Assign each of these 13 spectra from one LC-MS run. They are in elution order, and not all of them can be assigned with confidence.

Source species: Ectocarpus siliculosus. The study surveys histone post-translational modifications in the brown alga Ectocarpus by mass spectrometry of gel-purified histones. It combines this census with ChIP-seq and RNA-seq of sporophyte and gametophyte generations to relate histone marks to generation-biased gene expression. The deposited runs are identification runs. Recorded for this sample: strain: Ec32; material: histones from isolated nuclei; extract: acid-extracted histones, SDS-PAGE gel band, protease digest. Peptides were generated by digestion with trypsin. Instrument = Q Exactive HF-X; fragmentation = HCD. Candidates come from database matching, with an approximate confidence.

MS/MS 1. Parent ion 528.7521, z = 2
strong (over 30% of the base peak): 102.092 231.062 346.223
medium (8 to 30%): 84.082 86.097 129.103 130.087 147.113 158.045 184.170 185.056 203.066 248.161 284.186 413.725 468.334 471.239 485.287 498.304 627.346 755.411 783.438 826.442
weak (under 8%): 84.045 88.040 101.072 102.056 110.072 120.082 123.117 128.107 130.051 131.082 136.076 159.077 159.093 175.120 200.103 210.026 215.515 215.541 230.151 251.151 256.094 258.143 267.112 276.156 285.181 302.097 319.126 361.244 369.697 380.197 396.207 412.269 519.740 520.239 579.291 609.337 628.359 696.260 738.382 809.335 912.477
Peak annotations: no assignments
Putative peptide: unassigned

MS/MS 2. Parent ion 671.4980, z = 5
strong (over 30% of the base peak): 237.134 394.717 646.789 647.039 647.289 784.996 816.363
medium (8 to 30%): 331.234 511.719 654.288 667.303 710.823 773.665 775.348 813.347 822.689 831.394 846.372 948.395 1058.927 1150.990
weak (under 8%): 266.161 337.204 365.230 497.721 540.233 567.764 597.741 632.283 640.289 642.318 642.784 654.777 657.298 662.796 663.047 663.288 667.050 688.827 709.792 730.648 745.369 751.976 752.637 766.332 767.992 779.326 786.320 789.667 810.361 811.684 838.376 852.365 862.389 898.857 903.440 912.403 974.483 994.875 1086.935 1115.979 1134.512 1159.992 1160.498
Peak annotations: b13^2 = 709.792, b14^2 = 766.332, y15^2 = 838.376
Putative peptide: AAKKPEADDDM(ox)DDLFDDDEDAAPAKKEESR (0.35); something unlisted (0.65)

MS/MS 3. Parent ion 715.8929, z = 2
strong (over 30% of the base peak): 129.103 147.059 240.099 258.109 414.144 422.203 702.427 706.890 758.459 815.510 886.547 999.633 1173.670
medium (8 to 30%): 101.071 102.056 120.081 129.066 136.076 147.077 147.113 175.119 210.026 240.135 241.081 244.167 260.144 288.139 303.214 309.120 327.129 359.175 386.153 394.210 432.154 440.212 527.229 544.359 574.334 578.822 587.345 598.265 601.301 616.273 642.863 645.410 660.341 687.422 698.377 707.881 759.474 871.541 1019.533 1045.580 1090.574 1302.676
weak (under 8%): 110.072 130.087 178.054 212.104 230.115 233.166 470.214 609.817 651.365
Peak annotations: immonium Q = 101.071, immonium E = 102.056, y1 = 175.119, a2 = 244.167, y5 = 574.334, y6 = 687.422, parent-H2O^2 = 706.890, y7 = 758.459, y8 = 871.541
Putative peptide: K(me)EQC(cam)LALGTQLR (0.65); KE(me)QC(cam)LALGTQLR (0.20); something unlisted (0.15)
The peaks do not settle the modification site.

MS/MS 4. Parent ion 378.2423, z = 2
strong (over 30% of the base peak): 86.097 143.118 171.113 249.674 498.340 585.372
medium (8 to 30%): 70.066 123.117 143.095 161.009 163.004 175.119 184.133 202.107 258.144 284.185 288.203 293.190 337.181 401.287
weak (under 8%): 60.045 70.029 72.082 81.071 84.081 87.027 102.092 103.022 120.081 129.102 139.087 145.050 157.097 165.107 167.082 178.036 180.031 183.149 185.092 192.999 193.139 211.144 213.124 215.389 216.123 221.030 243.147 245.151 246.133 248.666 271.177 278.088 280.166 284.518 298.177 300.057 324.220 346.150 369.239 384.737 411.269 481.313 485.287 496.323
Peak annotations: immonium S = 60.045, immonium P = 70.066, immonium L/I = 86.097, a2 = 143.118, internal SP-CO = 157.097, internal SP-H2O = 167.082, b2 = 171.113, y1 = 175.119, internal PL-CO = 183.149, internal SP = 185.092, internal PL = 211.144, y4^2 = 249.674, b3 = 258.144, y2-NH3 = 271.177, internal LSP-H2O = 280.166, y5-H2O^2 = 284.185, y2 = 288.203, y5^2 = 293.190, internal LSP = 298.177, parent-H2O^2 = 369.239, y3 = 401.287, y4-NH3 = 481.313, y4 = 498.340, y5 = 585.372
Putative peptide: GLSPLLR (0.70); something unlisted (0.30)

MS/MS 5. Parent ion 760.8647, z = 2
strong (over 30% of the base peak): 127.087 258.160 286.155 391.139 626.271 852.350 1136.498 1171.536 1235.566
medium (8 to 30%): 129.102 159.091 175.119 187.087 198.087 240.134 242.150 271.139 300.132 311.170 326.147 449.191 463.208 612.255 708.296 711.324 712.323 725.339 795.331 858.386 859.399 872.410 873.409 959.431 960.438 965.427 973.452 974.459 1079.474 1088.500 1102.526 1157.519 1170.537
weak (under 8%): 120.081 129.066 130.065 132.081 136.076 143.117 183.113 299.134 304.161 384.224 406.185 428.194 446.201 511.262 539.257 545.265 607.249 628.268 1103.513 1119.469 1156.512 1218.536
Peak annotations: immonium W = 159.091, y1 = 175.119, a2 = 258.160, internal VGN = 271.139, b2 = 286.155, y2 = 304.161, internal VGNL = 384.224, b5-NH3 = 539.257, y4 = 607.249, y5 = 708.296, y12^2 = 711.324, y6 = 795.331, y7 = 852.350, y8 = 965.427, y9 = 1079.474, y10-NH3 = 1119.469, y10 = 1136.498, y11-NH3 = 1218.536, y11 = 1235.566
Putative peptide: VWVGNLGSTC(cam)E(me)ER (0.85); VWVGNLGSTC(cam)EER(me) (0.10); VWVGNLGSTC(cam)EE(me)R (0.05)
The peaks do not settle the modification site.
Precursor error: +3.9 ppm

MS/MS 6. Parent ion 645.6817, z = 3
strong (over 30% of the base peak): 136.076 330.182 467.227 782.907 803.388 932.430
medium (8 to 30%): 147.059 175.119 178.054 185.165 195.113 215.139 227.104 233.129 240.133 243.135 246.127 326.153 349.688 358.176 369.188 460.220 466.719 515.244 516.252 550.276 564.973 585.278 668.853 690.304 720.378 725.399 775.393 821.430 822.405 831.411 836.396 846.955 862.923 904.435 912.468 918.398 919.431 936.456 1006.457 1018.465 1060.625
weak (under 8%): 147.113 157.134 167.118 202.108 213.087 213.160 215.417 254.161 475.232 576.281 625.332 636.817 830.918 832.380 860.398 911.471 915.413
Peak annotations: y1 = 175.119, a2 = 215.139, b2 = 243.135, y14^3 = 564.973, y10^2 = 625.332, y11^2 = 668.853, y12^2 = 725.399, y13^2 = 782.907, y14^2 = 846.955, y15^2 = 911.471
Putative peptide: LEKDISTEVFSQLNRR (0.90)
Precursor error: +0.6 ppm

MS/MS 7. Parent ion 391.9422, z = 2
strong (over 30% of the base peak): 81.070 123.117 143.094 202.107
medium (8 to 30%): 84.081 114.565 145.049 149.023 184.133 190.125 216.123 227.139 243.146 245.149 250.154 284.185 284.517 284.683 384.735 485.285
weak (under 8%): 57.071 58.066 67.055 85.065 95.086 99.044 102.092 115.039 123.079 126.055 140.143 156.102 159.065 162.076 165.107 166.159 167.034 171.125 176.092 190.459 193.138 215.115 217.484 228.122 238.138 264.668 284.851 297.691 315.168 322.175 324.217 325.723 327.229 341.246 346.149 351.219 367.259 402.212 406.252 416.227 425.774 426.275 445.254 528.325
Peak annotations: no assignments
Putative peptide: unidentified

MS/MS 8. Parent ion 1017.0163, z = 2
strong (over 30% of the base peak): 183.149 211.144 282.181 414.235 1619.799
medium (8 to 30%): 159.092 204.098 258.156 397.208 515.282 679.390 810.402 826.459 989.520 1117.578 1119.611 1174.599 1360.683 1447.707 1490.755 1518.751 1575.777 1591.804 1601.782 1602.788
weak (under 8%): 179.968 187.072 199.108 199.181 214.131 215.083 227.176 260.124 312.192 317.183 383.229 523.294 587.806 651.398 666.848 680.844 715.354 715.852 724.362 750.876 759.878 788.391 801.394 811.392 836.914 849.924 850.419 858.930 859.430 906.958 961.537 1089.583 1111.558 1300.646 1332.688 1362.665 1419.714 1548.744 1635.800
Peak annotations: no assignments
Putative peptide: none found

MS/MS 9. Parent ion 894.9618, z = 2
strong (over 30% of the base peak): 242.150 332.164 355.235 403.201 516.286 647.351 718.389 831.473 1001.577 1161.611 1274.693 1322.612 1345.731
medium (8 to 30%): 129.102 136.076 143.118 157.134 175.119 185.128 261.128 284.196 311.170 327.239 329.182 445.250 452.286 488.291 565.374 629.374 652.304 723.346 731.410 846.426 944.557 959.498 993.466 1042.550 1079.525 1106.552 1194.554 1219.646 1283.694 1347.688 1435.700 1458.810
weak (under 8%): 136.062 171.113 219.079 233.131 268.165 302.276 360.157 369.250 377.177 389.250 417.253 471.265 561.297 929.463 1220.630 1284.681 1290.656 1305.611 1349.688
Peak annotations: no assignments
Putative peptide: not identified
Part of the spectrum fits: IAM(ox)LAIC(cam)GLIAPEFVR/2 at m/z 895.49, with y1 = 175.119, b2 = 185.128, b3 = 332.164, b4 = 445.250, b5 = 516.286, b6 = 629.374, y5 = 647.351, y6 = 718.389, y7 = 831.473, b8 = 846.426, y8 = 944.557, y9 = 1001.577, y10 = 1161.611, y11 = 1274.693, y12 = 1345.731, y13 = 1458.810

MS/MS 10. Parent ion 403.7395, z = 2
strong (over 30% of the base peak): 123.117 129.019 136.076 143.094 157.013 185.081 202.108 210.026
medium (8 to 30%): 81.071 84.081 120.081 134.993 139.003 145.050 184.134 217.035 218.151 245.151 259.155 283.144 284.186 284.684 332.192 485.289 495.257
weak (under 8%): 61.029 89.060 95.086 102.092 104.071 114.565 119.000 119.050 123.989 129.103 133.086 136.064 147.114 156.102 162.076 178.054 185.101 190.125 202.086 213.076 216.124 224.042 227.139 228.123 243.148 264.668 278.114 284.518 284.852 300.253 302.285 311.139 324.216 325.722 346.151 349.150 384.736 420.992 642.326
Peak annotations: no assignments
Putative peptide: no peptide assigned

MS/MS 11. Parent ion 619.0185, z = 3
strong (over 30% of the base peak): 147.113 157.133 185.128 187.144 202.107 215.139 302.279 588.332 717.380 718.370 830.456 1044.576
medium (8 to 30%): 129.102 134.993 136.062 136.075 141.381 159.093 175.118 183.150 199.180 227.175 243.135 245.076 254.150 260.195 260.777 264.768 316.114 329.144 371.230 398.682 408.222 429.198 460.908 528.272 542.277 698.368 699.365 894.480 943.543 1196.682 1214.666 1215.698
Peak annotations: no assignments
Putative peptide: not identified

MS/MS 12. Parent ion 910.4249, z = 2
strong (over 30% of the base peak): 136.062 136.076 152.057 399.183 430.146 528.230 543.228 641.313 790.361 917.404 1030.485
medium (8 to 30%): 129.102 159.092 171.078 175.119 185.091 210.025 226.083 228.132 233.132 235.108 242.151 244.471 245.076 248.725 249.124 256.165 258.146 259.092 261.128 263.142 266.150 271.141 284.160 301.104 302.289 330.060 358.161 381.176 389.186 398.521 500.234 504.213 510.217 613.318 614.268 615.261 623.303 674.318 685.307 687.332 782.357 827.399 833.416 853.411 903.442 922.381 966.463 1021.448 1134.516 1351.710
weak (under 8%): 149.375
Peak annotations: no assignments
Putative peptide: unknown

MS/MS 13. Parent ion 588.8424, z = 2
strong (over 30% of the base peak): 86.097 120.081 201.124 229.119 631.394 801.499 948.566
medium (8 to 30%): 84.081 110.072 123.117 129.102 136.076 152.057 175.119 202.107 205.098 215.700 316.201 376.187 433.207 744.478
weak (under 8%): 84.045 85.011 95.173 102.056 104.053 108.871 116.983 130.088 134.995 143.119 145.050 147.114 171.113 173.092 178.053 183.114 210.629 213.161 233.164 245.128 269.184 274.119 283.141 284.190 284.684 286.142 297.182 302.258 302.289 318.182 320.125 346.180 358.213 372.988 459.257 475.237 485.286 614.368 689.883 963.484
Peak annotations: immonium L/I = 86.097, immonium F = 120.081, internal GL-CO = 143.119, internal GL = 171.113, y1 = 175.119, a2 = 201.124, internal FG = 205.098, internal LV = 213.161, b2 = 229.119, internal PF = 245.128, y5^2 = 316.201, internal LFG = 318.182, internal LPF = 358.213, b3 = 376.187, b4 = 433.207, y5-NH3 = 614.368, y5 = 631.394, y6 = 744.478, y7 = 801.499, y8 = 948.566
Putative peptide: DLFGLPFLVR (0.85); something unlisted (0.15)
Precursor error: -0.0 ppm